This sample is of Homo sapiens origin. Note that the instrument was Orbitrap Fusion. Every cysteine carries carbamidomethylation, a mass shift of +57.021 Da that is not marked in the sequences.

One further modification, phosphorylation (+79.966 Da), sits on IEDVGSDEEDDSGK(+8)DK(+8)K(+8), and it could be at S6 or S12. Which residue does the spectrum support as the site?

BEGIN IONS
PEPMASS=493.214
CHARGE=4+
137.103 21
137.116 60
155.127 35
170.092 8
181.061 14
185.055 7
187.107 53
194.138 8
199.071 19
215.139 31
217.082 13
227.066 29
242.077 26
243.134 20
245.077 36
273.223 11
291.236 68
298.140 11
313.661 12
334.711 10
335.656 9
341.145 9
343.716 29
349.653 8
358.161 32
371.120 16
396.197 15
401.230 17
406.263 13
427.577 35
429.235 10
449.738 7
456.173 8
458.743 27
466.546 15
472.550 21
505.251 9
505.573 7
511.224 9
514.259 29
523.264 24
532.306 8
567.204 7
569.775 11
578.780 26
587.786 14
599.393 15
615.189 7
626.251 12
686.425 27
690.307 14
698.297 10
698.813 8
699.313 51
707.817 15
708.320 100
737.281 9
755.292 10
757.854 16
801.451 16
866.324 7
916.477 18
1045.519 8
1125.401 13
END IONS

Compatible with y6^2+ at 343.716, y8^2+ at 458.743 and y6 at 686.425: S6. Not compatible: S12. Modified at S6: IEDVGS(ph)DEEDDSGK(+8)DK(+8)K(+8).

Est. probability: 99%
Ion assignments: [(137.116, "y1-18"), (155.127, "y1"), (194.138, "int(GK(+8))"), (215.139, "a2"), (217.082, "int(ED-28)"), (227.066, "int(ED-18)"), (243.134, "b2"), (245.077, "int(ED)"), (273.223, "y2-18"), (291.236, "y2"), (334.711, "y6-18^2+"), (343.716, "y6^2+"), (358.161, "b3"), (396.197, "int(DSGK(+8))"), (401.230, "y7^2+"), (406.263, "y3"), (449.738, "y8-18^2+"), (458.743, "y8^2+"), (523.264, "y9^2+"), (578.780, "y10-18^2+"), (587.786, "y10^2+"), (599.393, "y5"), (686.425, "y6"), (698.297, "b7-98"), (708.320, "y13-98^2+"), (757.854, "y14-98^2+"), (801.451, "y7"), (916.477, "y8"), (1045.519, "y9")]